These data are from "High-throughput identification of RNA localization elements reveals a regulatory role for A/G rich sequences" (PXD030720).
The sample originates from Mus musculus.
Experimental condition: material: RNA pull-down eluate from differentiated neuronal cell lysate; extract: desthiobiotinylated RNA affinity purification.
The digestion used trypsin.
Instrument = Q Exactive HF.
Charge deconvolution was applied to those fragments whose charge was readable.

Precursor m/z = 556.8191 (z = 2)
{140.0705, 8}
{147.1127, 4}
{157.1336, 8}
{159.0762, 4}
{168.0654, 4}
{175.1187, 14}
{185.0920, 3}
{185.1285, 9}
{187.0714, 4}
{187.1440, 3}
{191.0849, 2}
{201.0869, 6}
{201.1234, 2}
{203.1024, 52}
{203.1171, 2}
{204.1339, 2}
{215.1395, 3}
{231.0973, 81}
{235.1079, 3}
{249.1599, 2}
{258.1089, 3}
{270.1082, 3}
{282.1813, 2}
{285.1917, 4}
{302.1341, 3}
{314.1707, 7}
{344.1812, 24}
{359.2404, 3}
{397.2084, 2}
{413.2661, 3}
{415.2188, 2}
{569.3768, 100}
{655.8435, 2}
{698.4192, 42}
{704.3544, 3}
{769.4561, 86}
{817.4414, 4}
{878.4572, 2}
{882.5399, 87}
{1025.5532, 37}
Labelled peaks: 175.1187 -> y1 +R | 359.2404 -> y3 +AI | 569.3768 -> y5 +PI | 285.1917 -> y5 2+ | 698.4192 -> y6 +E | 769.4561 -> y7 +A | 882.5399 -> y8 +L | 231.0973 -> b2 +TE | 344.1812 -> b3 +L | 415.2188 -> b4 +A | 397.2084 -> b4-H2O | 203.1024 -> a2 | 157.1336 -> internal-LA-CO | 185.1285 -> internal-LA | 201.0869 -> internal-AE | 282.1813 -> internal-PIA | 314.1707 -> internal-ELA
Likeliest peptide: TELAEPIAIR - 99%
Chemical formula: C49H85N13O16
Share of listed intensity explained: 83%
Backbone bonds with an ion: 6 of 9
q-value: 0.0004
From protein: Bifunctional glutamate/proline--tRNA ligase (Eprs1, Q8CGC7)
Protein positions: 1110-1119